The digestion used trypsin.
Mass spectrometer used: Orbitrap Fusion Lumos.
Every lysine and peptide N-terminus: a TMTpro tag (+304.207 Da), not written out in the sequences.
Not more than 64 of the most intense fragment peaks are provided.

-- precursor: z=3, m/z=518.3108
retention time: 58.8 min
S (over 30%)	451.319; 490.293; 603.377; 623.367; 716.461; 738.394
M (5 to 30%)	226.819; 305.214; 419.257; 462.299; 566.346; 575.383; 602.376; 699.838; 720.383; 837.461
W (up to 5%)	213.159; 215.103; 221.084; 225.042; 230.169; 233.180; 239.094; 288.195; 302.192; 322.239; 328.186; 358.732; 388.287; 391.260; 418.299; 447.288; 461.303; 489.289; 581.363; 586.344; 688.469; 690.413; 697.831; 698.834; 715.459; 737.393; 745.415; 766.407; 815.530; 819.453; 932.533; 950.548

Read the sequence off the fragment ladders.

With m/z 518.3108 and charge 3+, the precursor has a neutral mass of 1551.911 Da.

From a start of water plus a proton (19.018), the y ions read from the C-terminal end:
y1 451.319: +432.301 = K(+304.21)
y2 566.346: +115.027 = D
y3 623.367: +57.021 = G
y4 738.394: +115.027 = D
y5 837.461: +99.067 = V
y6 950.548: +113.087 = L/I
The whole peptide (MH+) lies 602.37 above the last y ion, matching a gap that this step does not resolve

Reading the b ions from the N-terminus, with a proton (1.007) as the start:
b1 419.257: +418.250 = N with the terminal +304.21
b2 490.293: +71.036 = A
b3 603.377: +113.084 = L/I
b4 716.461: +113.084 = L/I
b5 815.530: +99.069 = V

The matched peptide reads NAILVDGDK and has a calculated mass of 1551.912 Da. The steps do not tell L from I, so the letters chosen there are not shown by the ladders.

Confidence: 0.99
What each peak is: 213.159 LV internal | 215.103 VD internal | 305.214 cleaved tag | 328.186 LVD internal | 391.260 a(1) | 419.257 b(1) | 451.319 y(1) | 462.299 a(2) | 490.293 b(2) | 566.346 y(2) | 575.383 a(3) | 603.377 b(3) | 623.367 y(3) | 688.469 a(4) | 716.461 b(4) | 720.383 y(4)-H2O | 738.394 y(4) | 815.530 b(5) | 819.453 y(5)-H2O | 837.461 y(5) | 932.533 y(6)-H2O | 950.548 y(6)